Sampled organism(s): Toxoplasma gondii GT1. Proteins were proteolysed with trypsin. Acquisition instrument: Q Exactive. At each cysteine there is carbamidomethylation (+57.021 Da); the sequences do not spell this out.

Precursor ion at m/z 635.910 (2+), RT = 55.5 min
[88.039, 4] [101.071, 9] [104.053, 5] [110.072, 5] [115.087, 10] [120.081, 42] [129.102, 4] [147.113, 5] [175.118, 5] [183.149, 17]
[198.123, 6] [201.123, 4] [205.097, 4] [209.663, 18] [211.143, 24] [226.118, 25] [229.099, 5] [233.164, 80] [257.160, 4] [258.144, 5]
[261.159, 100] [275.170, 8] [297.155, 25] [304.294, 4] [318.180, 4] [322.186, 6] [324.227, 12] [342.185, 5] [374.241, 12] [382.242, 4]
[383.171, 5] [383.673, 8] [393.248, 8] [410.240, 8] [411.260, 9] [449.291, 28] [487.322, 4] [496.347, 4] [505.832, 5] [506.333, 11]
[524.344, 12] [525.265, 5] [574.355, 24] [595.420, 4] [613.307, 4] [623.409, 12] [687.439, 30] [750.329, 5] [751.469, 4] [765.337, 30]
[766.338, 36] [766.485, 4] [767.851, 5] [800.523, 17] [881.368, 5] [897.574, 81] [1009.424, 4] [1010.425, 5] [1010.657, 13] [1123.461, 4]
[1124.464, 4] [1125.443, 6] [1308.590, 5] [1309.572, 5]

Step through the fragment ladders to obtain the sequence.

The precursor sits at m/z 635.910 with charge 2+, so the neutral mass is 1269.805 Da.

y-ion ladder, read starting at the C-terminus, from H2O plus a proton (19.018):
y1 147.113: +128.095 = K
y2 275.170: +128.057 = Q
y4 487.322: +212.152 = possibly L/I + V (order not shown)
y5 574.355: +87.033 = S
y6 687.439: +113.084 = L/I
y7 800.523: +113.084 = L/I
y9 1010.657: +210.134 = possibly L/I + P (order not shown)
Gap between the last y ion and the whole peptide (MH+): 260.16 = possibly F + L/I (order not shown)

From a start of one proton (1.007), the b ions read from the N-terminal end:
b2 261.159: +260.152 = possibly F + L/I (order not shown)
b3 374.241: +113.082 = L/I
b(n) 897.574: +523.333 = a gap that this step does not resolve
Between the last b ion and the whole peptide (MH+ - H2O): 355.23 = a gap that this step does not resolve

Joining the ladders at b 374.241 and y 800.523: 97.06 = P
Joining the ladders at b 897.574 and y 487.322: 113.08 = L/I
Joining the ladders at b 897.574 and y 275.170: 99.08 = V

These steps get as far as (260.152 Da)LPLLSLVQK, leaving the gaps open. I and L are not distinguished.

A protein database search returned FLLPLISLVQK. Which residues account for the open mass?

260.152 = FL (calculated 260.152)
Its calculated mass is 1269.806 Da, and the precursor gives 1269.805.

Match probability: 99%
Peaks accounted for: [(261.16, "b2"), (897.57, "b8"), (233.16, "a2"), (120.08, "immonium F"), (687.44, "y6"), (449.29, "y8++"), (574.36, "y5"), (211.14, "internal LP"), (183.15, "internal LP-CO"), (800.52, "y7"), (1010.66, "y9"), (374.24, "b3"), (324.23, "internal LLP"), (524.34, "internal PLISL"), (623.41, "internal PLISLV"), (411.26, "internal PLIS"), (101.07, "immonium Q"), (275.17, "y2"), (258.14, "y2-NH3"), (147.11, "y1"), (505.83, "y9++"), (129.10, "y1-H2O"), (487.32, "y4"), (257.16, "y2-H2O"), (766.49, "b7-H2O"), (201.12, "internal IS")]